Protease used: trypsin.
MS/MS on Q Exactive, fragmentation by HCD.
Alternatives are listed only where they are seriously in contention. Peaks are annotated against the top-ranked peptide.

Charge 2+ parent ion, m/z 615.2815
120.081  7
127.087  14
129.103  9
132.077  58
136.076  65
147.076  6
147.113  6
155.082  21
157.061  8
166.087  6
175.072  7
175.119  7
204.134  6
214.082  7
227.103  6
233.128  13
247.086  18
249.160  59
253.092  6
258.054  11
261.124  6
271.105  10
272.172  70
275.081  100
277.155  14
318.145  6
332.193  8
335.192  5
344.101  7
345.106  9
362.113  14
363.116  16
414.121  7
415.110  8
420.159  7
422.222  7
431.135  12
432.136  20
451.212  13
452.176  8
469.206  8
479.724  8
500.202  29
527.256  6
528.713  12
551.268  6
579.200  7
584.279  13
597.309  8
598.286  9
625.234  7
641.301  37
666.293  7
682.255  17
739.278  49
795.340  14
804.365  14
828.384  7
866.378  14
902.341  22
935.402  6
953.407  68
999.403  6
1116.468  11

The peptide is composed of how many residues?
Its length is 11 residues.

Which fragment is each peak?
y1-H2O: 129.103
imm(Y): 136.076
y1: 147.113
a2: 249.160
b2: 277.155
y3: 335.192
y4: 422.222
y5: 551.268
y6: 666.293
y7: 795.340
y8: 866.378
y9-H2O: 935.402
y9: 953.407
y10: 1116.468

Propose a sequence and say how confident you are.
LYSAEDESTSK - confident, 99%

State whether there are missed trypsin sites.
No missed cleavages.

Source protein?
Crystallin zeta like 1 (CRYZL1, A0A8V0YEC1, Gallus gallus), residues 244 to 254.

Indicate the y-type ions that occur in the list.
y1, y3, y4, y5, y6, y7, y8, y9 and y10.

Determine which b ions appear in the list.
b2.